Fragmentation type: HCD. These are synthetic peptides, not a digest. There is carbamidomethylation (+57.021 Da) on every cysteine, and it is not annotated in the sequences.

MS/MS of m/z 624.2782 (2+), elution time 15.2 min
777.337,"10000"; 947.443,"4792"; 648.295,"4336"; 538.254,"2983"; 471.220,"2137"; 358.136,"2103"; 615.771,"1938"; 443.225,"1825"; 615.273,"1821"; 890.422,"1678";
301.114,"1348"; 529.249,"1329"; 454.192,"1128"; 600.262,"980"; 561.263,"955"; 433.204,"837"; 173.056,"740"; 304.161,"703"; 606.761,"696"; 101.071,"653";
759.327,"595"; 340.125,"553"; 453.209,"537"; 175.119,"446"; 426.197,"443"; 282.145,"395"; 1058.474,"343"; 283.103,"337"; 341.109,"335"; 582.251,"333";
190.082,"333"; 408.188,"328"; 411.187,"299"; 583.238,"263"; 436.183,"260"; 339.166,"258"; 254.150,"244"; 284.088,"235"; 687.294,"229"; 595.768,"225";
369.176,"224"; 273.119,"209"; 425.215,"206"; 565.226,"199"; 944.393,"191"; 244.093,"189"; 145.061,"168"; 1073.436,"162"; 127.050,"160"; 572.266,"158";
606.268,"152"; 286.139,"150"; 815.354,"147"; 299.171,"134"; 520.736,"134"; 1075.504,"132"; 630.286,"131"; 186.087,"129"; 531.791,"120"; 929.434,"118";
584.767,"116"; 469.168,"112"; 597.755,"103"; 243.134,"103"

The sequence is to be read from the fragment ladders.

The precursor is at m/z 624.2782, its charge is 2+, and its neutral mass is 1246.542 Da.

y ions in order from the C-terminus, measured from water plus a proton (19.018):
y1 175.119: +156.101 = R
y2 304.161: +129.042 = E
y3 433.204: +129.043 = E
y4 561.263: +128.059 = Q
y5 648.295: +87.032 = S
y6 777.337: +129.042 = E
y7 890.422: +113.085 = L/I
y8 947.443: +57.021 = G
y9 1075.504: +128.061 = Q
Beyond the last y ion, up to the whole peptide (MH+): 172.05 = a gap (could be D + G, in either order)

b ions: N-terminus first, starting mass one proton (1.007):
b2 173.056: +172.049 = a gap (could be D + G, in either order)
b3 301.114: +128.058 = Q
b4 358.136: +57.022 = G
b5 471.220: +113.084 = L/I
b6 600.262: +129.042 = E
b7 687.294: +87.032 = S
b8 815.354: +128.060 = Q
b9 944.393: +129.039 = E
b10 1073.436: +129.043 = E
Beyond the last b ion, up to the whole peptide (MH+, less water): 156.10 = R

Putting the steps together: <172.049>QGLESQEER. This is not a full sequence. Read L as L or I.

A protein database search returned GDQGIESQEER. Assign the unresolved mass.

172.049 Da is GD, whose residues add up to 172.048.
The whole peptide comes to 1246.543 Da, against 1246.542 measured.

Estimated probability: 99%
Fragment matches: 101.07 Q immonium, 145.06 a2, 173.06 b2, 175.12 y1, 186.09 int QG, 243.13 int IE, 244.09 int DQ, 273.12 a3, 283.10 b3-H2O, 284.09 b3-NH3, 299.17 int QGI, 301.11 b3, 304.16 y2, 340.13 b4-H2O, 341.11 b4-NH3, 358.14 b4, 433.20 y3, 443.23 a5, 453.21 b5-H2O, 454.19 b5-NH3, 471.22 b5, 529.25 y9-H2O++, 538.25 y9++, 561.26 y4, 572.27 a6, 582.25 b6-H2O, 583.24 b6-NH3, 595.77 y10++, 600.26 b6, 615.27 parent-H2O++, 615.77 parent-NH3++, 630.29 y5-H2O, 648.30 y5, 687.29 b7, 759.33 y6-H2O, 777.34 y6, 815.35 b8, 890.42 y7, 929.43 y8-H2O, 944.39 b9, 947.44 y8, 1058.47 y9-NH3, 1073.44 b10, 1075.50 y9